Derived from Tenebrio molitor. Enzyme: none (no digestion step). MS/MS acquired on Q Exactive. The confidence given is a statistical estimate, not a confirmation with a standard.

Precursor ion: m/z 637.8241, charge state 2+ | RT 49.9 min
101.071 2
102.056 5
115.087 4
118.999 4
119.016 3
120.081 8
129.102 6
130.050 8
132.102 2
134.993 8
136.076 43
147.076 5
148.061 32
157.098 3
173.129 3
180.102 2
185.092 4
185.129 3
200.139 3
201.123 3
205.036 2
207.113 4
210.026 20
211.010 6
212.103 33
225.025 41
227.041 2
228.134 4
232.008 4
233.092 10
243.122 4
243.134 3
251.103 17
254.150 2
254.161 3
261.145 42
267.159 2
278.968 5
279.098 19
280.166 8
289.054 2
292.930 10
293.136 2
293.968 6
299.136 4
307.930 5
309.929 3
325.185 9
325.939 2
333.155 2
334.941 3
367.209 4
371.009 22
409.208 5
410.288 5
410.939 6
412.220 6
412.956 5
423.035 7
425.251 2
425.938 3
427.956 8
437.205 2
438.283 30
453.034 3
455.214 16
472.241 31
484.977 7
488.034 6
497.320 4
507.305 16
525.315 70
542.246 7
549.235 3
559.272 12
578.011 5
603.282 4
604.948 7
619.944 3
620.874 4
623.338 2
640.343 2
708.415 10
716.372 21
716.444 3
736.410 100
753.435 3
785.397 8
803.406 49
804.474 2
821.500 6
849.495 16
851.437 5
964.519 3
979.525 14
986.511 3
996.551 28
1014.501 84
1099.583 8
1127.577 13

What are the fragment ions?
148.061,y1+ +E
261.145,y2+ +L
472.241,y4+ +PN
559.272,y5+ +S
996.551,y9+
279.098,b2+ +YD
716.372,b6+
803.406,b7+ +S
1014.501,b9+ +PN
1127.577,b10+ +L
130.050,y1-H2O+
243.134,y2-H2O+
455.214,y4-NH3+
542.246,y5-NH3+
979.525,y9-NH3+
785.397,b7-H2O+
251.103,a2+
986.511,a9+
1099.583,a10+
157.098,int SP-CO
173.129,int LS-CO
185.092,int SP
185.129,int AL
200.139,int NL-CO
201.123,int LS
212.103,int PN
228.134,int NL
254.161,int PR
299.136,int SPN
325.185,int PNL
412.220,int LSPN
438.283,int PRAL
525.315,int PRALS
102.056,Imm-E
136.076,Imm-Y

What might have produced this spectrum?
YDPRALSPNLE
Probability correct: 0.99

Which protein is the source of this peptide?
GH18 domain-containing protein (GEV33_010561, A0A8J6HD61), residues 676 to 686.

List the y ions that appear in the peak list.
y1, y2, y4, y5 and y9.

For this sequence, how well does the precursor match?
We calculate m/z 637.8224, so the error is +2.7 ppm.

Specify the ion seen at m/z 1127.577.
m/z 1127.577 is due to b10+, that is, the first 10 residues (YDPRALSPNL), charge 1+.